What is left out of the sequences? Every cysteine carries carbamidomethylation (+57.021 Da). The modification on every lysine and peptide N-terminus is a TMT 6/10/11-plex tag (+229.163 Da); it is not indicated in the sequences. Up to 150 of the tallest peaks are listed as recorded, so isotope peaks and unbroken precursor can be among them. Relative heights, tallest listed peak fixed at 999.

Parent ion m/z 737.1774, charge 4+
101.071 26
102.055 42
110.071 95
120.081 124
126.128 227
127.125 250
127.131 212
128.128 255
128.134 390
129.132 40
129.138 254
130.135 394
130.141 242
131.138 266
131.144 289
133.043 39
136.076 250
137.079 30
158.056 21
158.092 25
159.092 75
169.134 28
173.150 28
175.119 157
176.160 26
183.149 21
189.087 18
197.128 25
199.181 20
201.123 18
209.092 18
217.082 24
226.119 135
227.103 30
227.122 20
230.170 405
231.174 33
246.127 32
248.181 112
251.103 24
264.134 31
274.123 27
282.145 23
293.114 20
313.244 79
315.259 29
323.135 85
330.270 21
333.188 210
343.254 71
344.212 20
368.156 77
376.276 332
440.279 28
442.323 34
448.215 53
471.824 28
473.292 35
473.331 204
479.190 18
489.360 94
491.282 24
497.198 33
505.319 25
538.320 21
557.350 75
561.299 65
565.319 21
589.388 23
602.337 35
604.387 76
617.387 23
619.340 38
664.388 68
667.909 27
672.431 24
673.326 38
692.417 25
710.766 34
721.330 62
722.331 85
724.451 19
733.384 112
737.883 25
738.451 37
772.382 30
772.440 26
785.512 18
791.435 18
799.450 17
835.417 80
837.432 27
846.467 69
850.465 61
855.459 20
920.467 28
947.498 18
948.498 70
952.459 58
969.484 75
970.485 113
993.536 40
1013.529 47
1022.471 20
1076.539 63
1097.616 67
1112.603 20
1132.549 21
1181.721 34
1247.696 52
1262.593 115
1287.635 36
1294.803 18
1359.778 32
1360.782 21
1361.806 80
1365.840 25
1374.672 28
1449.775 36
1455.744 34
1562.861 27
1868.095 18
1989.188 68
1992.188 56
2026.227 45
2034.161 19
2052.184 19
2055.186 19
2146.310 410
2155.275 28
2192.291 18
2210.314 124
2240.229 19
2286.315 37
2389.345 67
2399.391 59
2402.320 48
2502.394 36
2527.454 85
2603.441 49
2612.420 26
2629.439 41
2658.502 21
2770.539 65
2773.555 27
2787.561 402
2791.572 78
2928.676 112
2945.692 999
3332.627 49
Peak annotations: 175.12 [y1] | 920.47 [y7] | 1449.78 [y10] | 1562.86 [y11] | 2034.16 [y13] | 2389.35 [y16] | 2603.44 [y18] | 343.25 [b1] | 442.32 [b2] | 557.35 [b3] | 799.45 [b5] | 692.42 [b8++] | 2026.23 [b12] | 2155.28 [b13] | 2286.32 [b14] | 2399.39 [b15] | 2527.45 [b16] | 2658.50 [b17] | 158.09 [y1-NH3] | 315.26 [a1] | 2945.69 [parent] | 101.07 [imm. Q] | 102.06 [imm. E] | 230.17 [intact tag] | 126.13 [reporter] | 127.13 [reporter] | 127.13 [reporter] | 128.13 [reporter] | 128.13 [reporter] | 129.13 [reporter] | 129.14 [reporter] | 130.14 [reporter] | 130.14 [reporter] | 131.14 [reporter] | 131.14 [reporter] | 231.17 [intact tag 13C]
Call: LVDQNLNKIGKDEMLQMIR, probability 90%
Modifications: only the fixed ones; Monoisotopic mass: 2944.6811 Da; Intensity explained: 44%; Backbone bonds with an ion: 14 of 18; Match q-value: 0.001; Protein: SWI/SNF-related matrix-associated actin-dependent regulator of chromatin subfamily A member 5 (SMARCA5, O60264); Location: 637-655; Residues whose order the peaks leave open: Q4-N5, N7-K8, G10-D12

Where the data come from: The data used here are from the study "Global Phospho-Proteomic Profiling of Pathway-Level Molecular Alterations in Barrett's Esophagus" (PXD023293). Taxon: Homo sapiens. Conditions of this sample: material: esophageal biopsy; multiplexed: Barrett's esophagus, paired adjacent normal and non-Barrett's control biopsies. Digestion of the proteins employed trypsin. Instrument of acquisition: Q Exactive HF-X. The software merged each recognised isotope cluster into one peak at charge 1.